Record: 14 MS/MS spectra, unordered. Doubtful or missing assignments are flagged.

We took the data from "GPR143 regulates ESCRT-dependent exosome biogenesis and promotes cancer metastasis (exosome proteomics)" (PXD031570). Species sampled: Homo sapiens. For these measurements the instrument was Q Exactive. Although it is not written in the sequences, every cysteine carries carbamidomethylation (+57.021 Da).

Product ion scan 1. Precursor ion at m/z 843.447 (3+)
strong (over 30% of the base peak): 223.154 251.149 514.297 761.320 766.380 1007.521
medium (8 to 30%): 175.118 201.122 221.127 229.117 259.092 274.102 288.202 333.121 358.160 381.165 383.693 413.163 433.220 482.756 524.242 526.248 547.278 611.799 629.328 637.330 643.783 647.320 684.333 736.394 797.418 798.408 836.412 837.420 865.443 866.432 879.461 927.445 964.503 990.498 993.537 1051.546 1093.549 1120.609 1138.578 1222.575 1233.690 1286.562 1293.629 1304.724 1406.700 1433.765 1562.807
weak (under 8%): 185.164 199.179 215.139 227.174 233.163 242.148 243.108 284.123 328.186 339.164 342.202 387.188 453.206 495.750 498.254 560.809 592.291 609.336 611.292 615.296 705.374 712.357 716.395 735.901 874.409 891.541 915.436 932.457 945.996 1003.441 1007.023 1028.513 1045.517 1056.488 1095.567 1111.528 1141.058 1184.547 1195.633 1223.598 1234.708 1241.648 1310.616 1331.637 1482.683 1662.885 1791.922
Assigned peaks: none made
Potential peptides: no confident match

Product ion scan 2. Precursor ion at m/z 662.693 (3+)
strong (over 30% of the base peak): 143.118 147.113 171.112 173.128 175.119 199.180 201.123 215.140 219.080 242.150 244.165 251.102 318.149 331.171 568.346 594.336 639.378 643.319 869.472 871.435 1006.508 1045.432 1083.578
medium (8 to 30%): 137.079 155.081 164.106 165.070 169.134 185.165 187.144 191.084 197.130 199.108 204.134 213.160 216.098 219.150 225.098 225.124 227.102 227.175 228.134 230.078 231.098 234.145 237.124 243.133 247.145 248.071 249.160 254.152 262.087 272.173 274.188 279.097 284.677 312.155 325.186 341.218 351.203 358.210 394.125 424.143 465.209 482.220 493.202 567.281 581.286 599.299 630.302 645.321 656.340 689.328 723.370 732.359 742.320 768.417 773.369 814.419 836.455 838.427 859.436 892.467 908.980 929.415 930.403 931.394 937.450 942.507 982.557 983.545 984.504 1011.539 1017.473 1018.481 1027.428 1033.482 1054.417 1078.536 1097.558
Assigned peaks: none made
Potential peptides: unassigned

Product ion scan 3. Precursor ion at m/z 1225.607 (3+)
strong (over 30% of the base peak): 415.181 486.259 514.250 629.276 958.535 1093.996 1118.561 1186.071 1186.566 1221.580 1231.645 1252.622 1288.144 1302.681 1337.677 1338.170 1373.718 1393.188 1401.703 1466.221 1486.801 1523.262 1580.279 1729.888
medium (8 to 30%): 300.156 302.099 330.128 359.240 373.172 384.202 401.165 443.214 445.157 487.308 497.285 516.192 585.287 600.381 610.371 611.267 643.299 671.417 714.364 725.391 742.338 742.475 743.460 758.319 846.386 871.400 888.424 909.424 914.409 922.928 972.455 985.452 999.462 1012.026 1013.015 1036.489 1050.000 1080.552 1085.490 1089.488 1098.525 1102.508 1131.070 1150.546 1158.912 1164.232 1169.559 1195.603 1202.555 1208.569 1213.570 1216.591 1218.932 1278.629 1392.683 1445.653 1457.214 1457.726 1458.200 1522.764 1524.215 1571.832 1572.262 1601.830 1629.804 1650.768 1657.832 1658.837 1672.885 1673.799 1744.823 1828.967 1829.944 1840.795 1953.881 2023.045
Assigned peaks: none made
Potential peptides: no peptide assigned

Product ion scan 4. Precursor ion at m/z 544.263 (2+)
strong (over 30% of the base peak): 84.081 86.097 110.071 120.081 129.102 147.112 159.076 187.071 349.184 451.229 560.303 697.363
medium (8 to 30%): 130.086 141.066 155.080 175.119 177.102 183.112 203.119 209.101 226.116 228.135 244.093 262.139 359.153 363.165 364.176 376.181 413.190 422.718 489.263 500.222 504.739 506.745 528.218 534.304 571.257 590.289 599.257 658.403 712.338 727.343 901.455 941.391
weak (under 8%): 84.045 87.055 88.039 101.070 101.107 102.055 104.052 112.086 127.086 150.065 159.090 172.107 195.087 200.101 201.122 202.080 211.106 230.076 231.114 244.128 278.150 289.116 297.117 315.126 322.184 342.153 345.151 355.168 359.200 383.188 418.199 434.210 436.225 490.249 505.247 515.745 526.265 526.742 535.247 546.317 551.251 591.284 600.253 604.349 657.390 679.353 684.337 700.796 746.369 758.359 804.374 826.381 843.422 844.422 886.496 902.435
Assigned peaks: none made
Potential peptides: unknown

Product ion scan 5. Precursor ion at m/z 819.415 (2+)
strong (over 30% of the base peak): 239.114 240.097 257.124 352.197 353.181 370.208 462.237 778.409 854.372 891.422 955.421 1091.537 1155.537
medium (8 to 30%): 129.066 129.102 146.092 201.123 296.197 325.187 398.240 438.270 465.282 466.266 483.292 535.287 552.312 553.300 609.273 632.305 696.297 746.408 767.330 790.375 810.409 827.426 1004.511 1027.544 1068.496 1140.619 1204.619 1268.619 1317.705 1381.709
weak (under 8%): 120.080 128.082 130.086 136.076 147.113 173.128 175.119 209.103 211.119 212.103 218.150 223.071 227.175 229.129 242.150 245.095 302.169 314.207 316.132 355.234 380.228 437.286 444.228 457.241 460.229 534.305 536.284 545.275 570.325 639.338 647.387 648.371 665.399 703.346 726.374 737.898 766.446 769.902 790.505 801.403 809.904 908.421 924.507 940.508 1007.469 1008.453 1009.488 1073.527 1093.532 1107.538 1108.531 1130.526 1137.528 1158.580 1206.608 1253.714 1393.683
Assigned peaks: 353.18 (b4-NH3+), 257.12 (b3+), 240.10 (b3-NH3+), 370.21 (b4+), 1155.54 (y9+), 239.11 (b3-H2O+), 352.20 (b4-H2O+), 810.41 (precursor-H2O++), 466.27 (b5-NH3+), 465.28 (b5-H2O+), 1268.62 (y10+), 1068.50 (y8+), 553.30 (b6-NH3+), 552.31 (b6-H2O+), 129.07 (b2+), 201.12 (IS internal), 296.20 (IIS-H2O internal), 1381.71 (y11+), 129.10 (y1-H2O+), 483.29 (b5+), 314.21 (IIS internal), 940.51 (b9+), 1137.53 (y9-H2O+), 242.15 (QI internal), 147.11 (y1+), 130.09 (y1-NH3+), 570.33 (b6+), 355.23 (QII internal), 229.13 (a3+), 173.13 (IS-CO internal), 227.18 (II internal)
Potential peptides: {"GAQIISQLEQNKT[Phospho]K": "75%", "GAQIISLQEQNKT[Phospho]K": "20%"}

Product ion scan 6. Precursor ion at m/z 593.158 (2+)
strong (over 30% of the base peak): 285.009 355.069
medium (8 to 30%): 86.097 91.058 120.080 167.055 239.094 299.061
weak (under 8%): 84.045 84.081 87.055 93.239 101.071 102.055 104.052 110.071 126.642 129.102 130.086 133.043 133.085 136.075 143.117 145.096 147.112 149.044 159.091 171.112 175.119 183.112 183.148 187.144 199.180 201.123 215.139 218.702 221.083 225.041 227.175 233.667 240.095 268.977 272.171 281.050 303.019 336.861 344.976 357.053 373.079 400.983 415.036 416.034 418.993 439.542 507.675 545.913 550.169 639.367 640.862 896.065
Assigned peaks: none made
Potential peptides: not identified

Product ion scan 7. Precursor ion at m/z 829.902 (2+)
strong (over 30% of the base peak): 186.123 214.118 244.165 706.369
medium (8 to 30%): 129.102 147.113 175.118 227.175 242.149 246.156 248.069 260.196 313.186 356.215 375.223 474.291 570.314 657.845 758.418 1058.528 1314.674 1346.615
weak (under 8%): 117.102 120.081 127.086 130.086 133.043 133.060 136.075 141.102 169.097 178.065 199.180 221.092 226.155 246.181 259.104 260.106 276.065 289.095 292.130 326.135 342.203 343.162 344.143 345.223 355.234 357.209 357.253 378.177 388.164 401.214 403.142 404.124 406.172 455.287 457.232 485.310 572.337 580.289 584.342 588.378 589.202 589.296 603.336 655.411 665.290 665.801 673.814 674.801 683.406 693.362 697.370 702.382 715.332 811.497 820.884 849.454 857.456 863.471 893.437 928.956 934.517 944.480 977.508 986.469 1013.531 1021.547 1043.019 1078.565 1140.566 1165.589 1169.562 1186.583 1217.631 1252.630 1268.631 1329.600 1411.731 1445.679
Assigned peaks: none made
Potential peptides: no reliable match

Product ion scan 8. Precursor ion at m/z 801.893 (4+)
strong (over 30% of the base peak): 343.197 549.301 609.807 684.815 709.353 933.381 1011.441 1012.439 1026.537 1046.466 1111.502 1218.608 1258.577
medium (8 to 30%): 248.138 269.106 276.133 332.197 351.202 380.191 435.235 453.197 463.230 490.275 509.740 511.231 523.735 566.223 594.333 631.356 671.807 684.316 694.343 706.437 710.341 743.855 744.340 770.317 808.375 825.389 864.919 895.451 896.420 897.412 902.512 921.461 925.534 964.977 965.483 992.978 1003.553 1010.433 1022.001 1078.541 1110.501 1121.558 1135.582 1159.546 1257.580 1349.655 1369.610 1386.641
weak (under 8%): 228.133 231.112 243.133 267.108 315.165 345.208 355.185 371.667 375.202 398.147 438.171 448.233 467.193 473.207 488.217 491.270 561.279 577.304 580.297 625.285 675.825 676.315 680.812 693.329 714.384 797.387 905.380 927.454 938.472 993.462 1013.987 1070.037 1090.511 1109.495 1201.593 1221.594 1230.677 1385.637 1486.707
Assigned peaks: none made
Potential peptides: no confident match

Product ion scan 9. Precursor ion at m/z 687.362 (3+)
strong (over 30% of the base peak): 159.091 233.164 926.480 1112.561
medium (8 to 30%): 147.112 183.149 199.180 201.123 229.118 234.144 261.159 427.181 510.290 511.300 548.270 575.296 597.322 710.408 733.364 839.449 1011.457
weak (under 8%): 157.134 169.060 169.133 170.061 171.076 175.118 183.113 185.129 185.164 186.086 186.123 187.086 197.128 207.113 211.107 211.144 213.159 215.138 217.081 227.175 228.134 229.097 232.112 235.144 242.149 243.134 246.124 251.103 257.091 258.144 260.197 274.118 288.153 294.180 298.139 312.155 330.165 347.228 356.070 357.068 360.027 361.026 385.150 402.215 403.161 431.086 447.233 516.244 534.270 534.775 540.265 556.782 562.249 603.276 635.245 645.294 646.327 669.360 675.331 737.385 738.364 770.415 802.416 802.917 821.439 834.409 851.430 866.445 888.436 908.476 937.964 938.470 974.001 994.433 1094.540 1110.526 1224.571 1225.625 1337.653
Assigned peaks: none made
Potential peptides: no confident match

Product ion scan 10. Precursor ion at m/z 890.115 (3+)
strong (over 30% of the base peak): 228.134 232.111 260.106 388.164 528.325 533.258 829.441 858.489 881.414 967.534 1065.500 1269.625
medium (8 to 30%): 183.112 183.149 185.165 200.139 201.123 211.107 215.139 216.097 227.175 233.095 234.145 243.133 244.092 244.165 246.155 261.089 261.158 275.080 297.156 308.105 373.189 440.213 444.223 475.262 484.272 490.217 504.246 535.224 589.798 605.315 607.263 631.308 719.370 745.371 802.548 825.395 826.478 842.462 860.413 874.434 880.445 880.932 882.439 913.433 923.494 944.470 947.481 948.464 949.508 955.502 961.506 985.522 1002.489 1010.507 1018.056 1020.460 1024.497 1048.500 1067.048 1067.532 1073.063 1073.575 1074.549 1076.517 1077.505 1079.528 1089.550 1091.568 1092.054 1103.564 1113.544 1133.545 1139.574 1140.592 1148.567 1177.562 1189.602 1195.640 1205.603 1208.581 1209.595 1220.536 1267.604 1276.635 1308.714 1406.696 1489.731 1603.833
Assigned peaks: none made
Potential peptides: unidentified

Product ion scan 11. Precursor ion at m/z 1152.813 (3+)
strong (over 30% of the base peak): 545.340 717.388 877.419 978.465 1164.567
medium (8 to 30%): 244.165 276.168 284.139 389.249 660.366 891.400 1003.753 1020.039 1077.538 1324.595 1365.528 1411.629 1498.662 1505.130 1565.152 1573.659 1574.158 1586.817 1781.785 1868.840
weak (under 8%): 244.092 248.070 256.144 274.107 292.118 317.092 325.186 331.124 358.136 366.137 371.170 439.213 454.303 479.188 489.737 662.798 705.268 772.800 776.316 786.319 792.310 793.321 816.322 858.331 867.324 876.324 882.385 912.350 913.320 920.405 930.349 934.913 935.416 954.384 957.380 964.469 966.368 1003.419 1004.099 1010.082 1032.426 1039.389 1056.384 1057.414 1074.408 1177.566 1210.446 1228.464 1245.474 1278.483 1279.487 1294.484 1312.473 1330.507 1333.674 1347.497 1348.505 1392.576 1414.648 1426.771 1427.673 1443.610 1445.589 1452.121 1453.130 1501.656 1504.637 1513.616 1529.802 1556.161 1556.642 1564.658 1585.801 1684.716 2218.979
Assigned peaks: 978.47 (y9+), 877.42 (y8+), 545.34 (y5+), 1164.57 (y11+), 891.40 (y16++), 1498.66 (y14+), 1077.54 (y10+), 1411.63 (y13+), 389.25 (y3+), 1324.60 (y12+), 1781.79 (y16+), 284.14 (PW internal), 276.17 (y2+), 660.37 (y6+), 489.74 (y9++), 371.17 (PWS internal), 244.09 (QD internal), 256.14 (PW-CO internal), 439.21 (y8++), 662.80 (y12++), 705.27 (PWSSCS internal), 358.14 (QDGG internal), 248.07 (SC internal), 1057.41 (b16-H2O++)
Potential peptides: {"[Acetyl]-RFKQDGGWS[Phospho]HWS[Phospho]PWSSCSVTCGDGVITR with an M+1 precursor": "98%"}
Chemical formula: C143H209N43O50P2S2
Cleavages seen: 12 of 27
Order taken from the database: R1-S12, P13-W14, C21-G22, G24-V25, T27-R28

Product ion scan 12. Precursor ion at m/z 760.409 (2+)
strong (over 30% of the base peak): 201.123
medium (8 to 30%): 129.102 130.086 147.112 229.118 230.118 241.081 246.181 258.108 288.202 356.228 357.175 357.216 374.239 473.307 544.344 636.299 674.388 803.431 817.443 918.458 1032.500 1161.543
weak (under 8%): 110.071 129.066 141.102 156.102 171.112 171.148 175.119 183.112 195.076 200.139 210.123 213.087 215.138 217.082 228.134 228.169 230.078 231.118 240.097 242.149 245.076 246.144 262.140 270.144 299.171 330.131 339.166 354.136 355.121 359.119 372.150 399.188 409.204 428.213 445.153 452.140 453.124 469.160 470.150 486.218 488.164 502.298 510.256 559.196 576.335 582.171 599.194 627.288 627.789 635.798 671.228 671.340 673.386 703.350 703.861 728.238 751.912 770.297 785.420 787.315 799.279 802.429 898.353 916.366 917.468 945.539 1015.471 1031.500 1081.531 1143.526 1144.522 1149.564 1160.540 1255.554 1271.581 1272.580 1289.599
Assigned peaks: none made
Potential peptides: no peptide assigned

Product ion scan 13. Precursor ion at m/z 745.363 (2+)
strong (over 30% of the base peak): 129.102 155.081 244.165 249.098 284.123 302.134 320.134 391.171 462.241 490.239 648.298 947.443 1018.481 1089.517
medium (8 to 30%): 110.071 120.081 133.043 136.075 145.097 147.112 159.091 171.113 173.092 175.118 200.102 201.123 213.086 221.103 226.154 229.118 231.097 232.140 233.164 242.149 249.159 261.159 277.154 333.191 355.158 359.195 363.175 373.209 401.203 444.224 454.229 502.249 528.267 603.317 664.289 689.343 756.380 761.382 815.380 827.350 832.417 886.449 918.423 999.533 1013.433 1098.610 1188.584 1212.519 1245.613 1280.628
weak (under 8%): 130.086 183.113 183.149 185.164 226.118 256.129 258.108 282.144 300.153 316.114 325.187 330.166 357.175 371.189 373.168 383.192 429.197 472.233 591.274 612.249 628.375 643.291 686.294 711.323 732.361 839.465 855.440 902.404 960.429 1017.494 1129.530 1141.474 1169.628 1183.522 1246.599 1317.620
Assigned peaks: none made
Potential peptides: no peptide assigned

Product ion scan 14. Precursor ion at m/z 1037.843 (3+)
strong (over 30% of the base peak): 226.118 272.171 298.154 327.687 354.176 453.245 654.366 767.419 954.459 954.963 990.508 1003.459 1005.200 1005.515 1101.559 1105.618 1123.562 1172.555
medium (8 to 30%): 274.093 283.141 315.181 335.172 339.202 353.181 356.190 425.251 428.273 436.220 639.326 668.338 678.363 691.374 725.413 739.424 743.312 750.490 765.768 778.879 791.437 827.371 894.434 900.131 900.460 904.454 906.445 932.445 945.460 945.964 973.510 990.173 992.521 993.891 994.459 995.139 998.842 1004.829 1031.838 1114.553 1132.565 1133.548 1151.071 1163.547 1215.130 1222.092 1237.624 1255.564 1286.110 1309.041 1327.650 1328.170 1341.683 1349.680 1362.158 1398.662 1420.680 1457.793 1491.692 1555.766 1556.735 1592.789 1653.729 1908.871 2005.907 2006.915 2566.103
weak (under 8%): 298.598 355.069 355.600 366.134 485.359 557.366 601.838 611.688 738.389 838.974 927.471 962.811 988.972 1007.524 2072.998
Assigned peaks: none made
Potential peptides: no peptide assigned